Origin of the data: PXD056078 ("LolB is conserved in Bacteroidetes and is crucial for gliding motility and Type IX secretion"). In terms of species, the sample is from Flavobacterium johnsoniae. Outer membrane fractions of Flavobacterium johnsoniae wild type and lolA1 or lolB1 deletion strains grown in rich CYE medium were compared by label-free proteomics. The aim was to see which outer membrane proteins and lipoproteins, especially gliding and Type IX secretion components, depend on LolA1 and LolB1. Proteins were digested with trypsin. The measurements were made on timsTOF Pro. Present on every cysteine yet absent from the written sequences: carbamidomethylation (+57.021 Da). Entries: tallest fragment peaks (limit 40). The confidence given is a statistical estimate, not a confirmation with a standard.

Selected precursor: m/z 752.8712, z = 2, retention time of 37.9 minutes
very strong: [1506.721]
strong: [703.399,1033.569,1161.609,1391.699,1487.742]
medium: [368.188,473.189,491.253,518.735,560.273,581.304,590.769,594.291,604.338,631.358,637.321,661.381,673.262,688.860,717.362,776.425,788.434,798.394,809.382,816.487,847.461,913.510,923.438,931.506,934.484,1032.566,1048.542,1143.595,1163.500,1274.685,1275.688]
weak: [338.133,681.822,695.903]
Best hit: DDIETDIEELGKK - 0.99
Mods: none
Calculated mass: 1503.7304 Da
Mass error: -1.7 ppm
Share of listed intensity explained: 32%
Bond coverage: 6 of 12
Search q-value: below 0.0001
Protein match: Diaminopimelate decarboxylase (lysA, A0A1M5PYZ0)
Residues: 226-238
Observed mass: 1503.728 Da
What each peak is: {"473.189": "b_4", "581.304": "y_10^2+", "703.399": "y_6", "816.487": "y_7", "913.510": "y_8-18", "931.506": "y_8", "1032.566": "y_9", "1143.595": "y_10-18", "1161.609": "y_10", "1274.685": "y_11", "1275.688": "y_11 iso1"}